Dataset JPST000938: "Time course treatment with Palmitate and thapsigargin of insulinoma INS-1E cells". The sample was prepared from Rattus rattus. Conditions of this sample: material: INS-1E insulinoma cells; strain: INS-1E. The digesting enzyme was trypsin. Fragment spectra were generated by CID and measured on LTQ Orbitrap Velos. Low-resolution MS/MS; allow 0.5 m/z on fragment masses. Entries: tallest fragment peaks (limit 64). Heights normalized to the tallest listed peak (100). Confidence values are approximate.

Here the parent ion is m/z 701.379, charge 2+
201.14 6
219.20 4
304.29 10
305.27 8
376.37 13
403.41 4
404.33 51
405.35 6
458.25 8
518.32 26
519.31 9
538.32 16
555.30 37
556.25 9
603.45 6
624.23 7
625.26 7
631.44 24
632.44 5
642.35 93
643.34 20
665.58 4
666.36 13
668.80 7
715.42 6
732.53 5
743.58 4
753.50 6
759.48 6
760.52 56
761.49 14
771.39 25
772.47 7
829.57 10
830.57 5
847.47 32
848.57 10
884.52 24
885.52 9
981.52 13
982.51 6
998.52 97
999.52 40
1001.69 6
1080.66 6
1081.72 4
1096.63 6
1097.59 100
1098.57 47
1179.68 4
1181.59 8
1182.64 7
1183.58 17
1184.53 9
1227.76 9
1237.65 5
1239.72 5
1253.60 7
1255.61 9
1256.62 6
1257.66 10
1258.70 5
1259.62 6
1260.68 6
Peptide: [iTRAQ8plex]-VNLESPGPER, 99%
PTMs: an iTRAQ 8-plex tag on the N-terminus | Formula: C53[13C]7H100N17[15N]O20 | Theoretical neutral mass: 1400.7566 Da | Protein: Neurosecretory protein VGF (Vgf, P20156) | Location: 198-207 | Order taken from the database: none
Peaks accounted for: 304.29 = y2, 376.37 = a1, 404.33 = b1, 405.35 = b1 13C, 458.25 = y4, 518.32 = b2, 519.31 = b2 13C, 538.32 = y5-NH3, 555.30 = y5, 556.25 = y5 13C, 603.45 = a3, 631.44 = b3, 632.44 = b3 13C, 642.35 = y6, 643.34 = y6 13C, 732.53 = a4, 743.58 = b4-NH3, 753.50 = y7-H2O, 760.52 = b4, 761.49 = b4 13C, 771.39 = y7, 772.47 = y7 13C, 829.57 = b5-H2O, 847.47 = b5, 848.57 = b5 13C, 884.52 = y8, 885.52 = y8 13C, 981.52 = y9-NH3, 982.51 = y9-NH3 13C, 998.52 = y9, 999.52 = y9 13C, 1001.69 = b7, 1080.66 = b8-H2O, 1227.76 = b9